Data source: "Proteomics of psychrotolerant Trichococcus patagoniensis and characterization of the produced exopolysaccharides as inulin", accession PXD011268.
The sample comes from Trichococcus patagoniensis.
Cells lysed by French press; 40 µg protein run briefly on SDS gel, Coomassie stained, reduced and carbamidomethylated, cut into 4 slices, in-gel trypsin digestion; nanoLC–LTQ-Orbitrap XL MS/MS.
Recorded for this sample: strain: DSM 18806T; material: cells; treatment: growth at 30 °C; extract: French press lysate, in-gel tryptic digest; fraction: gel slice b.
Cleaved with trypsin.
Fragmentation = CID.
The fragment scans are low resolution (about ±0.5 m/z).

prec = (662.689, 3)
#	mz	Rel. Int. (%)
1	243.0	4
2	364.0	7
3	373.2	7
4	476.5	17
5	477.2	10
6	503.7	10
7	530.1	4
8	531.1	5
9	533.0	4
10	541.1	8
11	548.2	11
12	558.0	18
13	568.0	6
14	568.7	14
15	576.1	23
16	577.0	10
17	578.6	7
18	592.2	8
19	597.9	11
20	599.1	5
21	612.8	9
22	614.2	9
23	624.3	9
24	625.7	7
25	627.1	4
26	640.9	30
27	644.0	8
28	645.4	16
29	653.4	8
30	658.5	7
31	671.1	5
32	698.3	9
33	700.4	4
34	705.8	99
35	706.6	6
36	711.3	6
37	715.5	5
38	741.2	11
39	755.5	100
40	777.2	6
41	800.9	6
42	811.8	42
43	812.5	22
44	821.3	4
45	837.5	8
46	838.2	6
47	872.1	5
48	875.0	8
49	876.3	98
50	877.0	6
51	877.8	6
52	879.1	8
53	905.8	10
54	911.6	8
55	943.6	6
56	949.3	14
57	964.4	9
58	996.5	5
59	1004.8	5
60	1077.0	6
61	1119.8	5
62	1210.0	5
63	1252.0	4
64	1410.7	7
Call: YAELVYNGLWYTPLRK, 99%
Mods: none
Formula: C96H140N22O24
Intensity explained: 52%
Cleavages seen: 6 of 15
From protein: Argininosuccinate synthase (argG, A0A2T5IMJ8)
Position in protein: 314-329
Organism: Trichococcus patagoniensis
Neutral mass: 1985.045 Da
Order not shown by the fragments: Y1-A2, N7-Y11, T12-K16
Assignments:
* 614.2 = y5
* 624.3 = y10++
* 1410.7 = y11
* 705.8 = y11++
* 755.5 = y12++
* 811.8 = y13++
* 876.3 = y14++
* 364.0 = b3
* 477.2 = b4
* 576.1 = b5
* 548.2 = a5
* 558.0 = b5-H2O or y9-H2O++
* 577.0 = b5 13C